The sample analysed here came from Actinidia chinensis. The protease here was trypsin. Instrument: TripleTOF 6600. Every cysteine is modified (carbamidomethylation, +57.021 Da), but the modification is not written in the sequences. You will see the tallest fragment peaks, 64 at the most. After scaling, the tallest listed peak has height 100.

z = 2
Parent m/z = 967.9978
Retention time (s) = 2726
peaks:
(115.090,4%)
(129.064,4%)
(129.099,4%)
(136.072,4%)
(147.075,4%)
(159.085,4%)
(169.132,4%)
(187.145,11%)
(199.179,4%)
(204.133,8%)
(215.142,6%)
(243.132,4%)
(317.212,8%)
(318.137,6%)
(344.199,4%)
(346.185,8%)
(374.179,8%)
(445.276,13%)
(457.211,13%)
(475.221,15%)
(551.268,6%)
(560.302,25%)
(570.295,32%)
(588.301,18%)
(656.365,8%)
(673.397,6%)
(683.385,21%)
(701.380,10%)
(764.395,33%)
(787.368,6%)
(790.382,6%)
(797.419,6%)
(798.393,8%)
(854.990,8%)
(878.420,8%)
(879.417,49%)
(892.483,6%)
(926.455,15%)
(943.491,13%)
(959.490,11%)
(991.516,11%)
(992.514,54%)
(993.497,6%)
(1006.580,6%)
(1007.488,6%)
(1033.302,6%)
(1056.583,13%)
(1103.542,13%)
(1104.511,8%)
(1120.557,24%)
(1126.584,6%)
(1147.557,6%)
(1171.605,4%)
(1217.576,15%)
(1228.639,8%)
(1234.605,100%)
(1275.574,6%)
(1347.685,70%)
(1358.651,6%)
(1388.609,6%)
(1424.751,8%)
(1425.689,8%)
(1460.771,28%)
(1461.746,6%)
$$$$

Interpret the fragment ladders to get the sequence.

Precursor (2+) at m/z 967.9978: neutral mass 1933.981 Da.

y ladder, starting at 19.018 for water plus a proton, read from the C-terminus:
y2 204.133: +185.115 = a gap that could be G + K
y4 445.276: +241.143 = a gap that could be L/I + Q
y5 560.302: +115.026 = D
y7 764.395: +204.093 = a gap that could be F + G
y8 879.417: +115.022 = D
y9 992.514: +113.097 = L/I
y10 1120.557: +128.043 = Q
y11 1234.605: +114.048 = N
y12 1347.685: +113.080 = L/I
y13 1460.771: +113.086 = L/I
Delta (MH+ - last y): 474.22 = a gap, not read here

b ions, from the N-terminus, starting at a proton (1.007):
b2 215.142: +214.135 = a gap that could be L/I + T
b3 346.185: +131.043 = M
b4 475.221: +129.036 = E
b5 588.301: +113.080 = L/I
b6 701.380: +113.079 = L/I
b8 943.491: +242.111 = a gap that could be E + L/I, or N + Q
b9 1056.583: +113.092 = L/I
b10 1171.605: +115.022 = D
b11 1228.639: +57.034 = G

The complement of y 560.302 lies 147.05 from b 1228.639: F

Putting the steps together: (214.135 Da)MELLNQLDGFD(241.143 Da)(185.115 Da). This is not a full sequence. Each L may be isoleucine.

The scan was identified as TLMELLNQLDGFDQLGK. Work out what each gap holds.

The gap of 214.135 is TL, calculated 214.132.
The gap of 241.143 is QL, calculated 241.143.
The gap of 185.115 is GK, calculated 185.116.
The peptide's calculated mass is 1933.982 Da.

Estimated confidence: 99%
Peak assignments: y2 = 204.13, y4 = 445.28, y5 = 560.30, y7 = 764.40, y8 = 879.42, y9 = 992.51, y10 = 1120.56, y11 = 1234.61, y12 = 1347.69, y13 = 1460.77, b2 = 215.14, b3 = 346.19, b4 = 475.22, b5 = 588.30, b6 = 701.38, b8 = 943.49, b9 = 1056.58, b10 = 1171.61, b11 = 1228.64, y10-NH3 = 1103.54, y11-NH3 = 1217.58, b4-H2O = 457.21, b5-H2O = 570.30, b6-H2O = 683.39, b7-H2O = 797.42, b7-NH3 = 798.39, b8-NH3 = 926.46, b12-NH3 = 1358.65, a2 = 187.15, a6 = 673.40, p-NH3^2+ = 959.49, int EL = 243.13